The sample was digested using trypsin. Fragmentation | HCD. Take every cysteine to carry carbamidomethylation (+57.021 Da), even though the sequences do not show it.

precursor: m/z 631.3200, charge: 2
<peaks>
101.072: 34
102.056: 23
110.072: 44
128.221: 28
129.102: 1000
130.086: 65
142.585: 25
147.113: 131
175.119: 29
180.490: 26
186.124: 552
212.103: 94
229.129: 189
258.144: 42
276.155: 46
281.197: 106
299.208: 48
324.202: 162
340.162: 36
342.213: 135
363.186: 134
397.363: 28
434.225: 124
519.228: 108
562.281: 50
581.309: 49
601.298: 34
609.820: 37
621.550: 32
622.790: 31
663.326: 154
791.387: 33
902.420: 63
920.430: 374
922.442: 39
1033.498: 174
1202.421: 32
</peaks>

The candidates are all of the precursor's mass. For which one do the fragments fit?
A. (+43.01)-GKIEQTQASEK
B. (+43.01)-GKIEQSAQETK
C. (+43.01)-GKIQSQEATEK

Option A. Looking at matched b and y ions, we get 11 for A, 8 for B and 7 for C.

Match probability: 99%
Peak identities: y1 147.113, y2 276.155, y3 363.186, y4 434.225, y5 562.281, y6 663.326, y7 791.387, y8 920.430, y10^2+ 581.309, b2 229.129, b3 342.213, y1-H2O 129.102, y1-NH3 130.086, y2-H2O 258.144, y8-H2O 902.420, b2-NH3 212.103, b3-H2O 324.202, Imm-Q 101.072, Imm-E 102.056